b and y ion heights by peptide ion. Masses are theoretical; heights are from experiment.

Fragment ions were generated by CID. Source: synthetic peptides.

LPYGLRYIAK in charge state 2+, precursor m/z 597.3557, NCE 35
211.14 <2> b2
218.15 <5> y2
374.21 <2> b3
410.76 <1> y7²⁺
431.23 <2> b4
432.24 <3> b7²⁺
488.78 <2> b8²⁺
492.29 <16> y8²⁺
494.30 <2> y4
524.30 <5> b9²⁺
540.81 <100> y9²⁺
544.31 <1> b5
650.40 <4> y5
700.41 <3> b6
763.48 <2> y6
820.50 <12> y7
863.48 <5> b7
976.56 <15> b8
983.57 <15> y8
1047.60 <18> b9
1080.62 <3> y9

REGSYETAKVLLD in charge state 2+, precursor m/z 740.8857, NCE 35
247.13 <3> y2
286.15 <2> b2
343.17 <1> b3
360.21 <2> y3
412.18 <6> b7²⁺
430.20 <2> b4
444.76 <1> y8²⁺
459.28 <3> y4
511.75 <6> b9²⁺
526.29 <4> y9²⁺
561.28 <88> b10²⁺
569.80 <3> y10²⁺
587.38 <7> y5
593.27 <12> b5
598.31 <3> y11²⁺
617.82 <100> b11²⁺
658.41 <7> y6
662.84 <4> y12²⁺
674.37 <75> b12²⁺
722.31 <50> b6
759.46 <3> y7
823.36 <28> b7
888.50 <2> y8
894.40 <86> b8
1022.49 <47> b9
1121.56 <16> b10
1195.62 <2> y11
1234.64 <3> b11
1324.66 <7> y12

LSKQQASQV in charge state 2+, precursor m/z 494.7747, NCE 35
201.12 <24> b2
229.14 <15> b4²⁺
246.14 <22> y2
328.69 <5> b6²⁺
329.22 <24> b3
333.18 <44> y3
372.21 <9> b7²⁺
394.72 <10> y7²⁺
404.21 <33> y4
436.24 <100> b8²⁺
438.23 <11> y8²⁺
457.28 <26> b4
532.27 <11> y5
585.34 <45> b5
656.37 <82> b6
660.33 <22> y6
743.40 <54> b7
788.43 <54> y7
871.46 <7> b8
875.46 <22> y8

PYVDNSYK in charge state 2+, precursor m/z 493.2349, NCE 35
147.11 <1> y1
261.12 <33> b2
310.18 <2> y2
360.19 <7> b3
397.21 <3> y3
444.71 <2> y7²⁺
475.22 <24> b4
511.25 <18> y4
589.26 <2> b5
626.28 <25> y5
725.35 <100> y6
839.36 <1> b7
888.41 <25> y7

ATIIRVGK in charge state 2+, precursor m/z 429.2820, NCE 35
147.11 <3> y1
173.09 <15> b2
204.13 <5> y2
286.18 <6> b3
303.20 <9> y3
343.24 <100> y6²⁺
356.23 <2> b7²⁺
393.76 <48> y7²⁺
399.26 <11> b4
459.30 <24> y4
555.36 <15> b5
572.39 <76> y5
654.43 <10> b6
685.47 <64> y6
711.45 <14> b7
786.52 <2> y7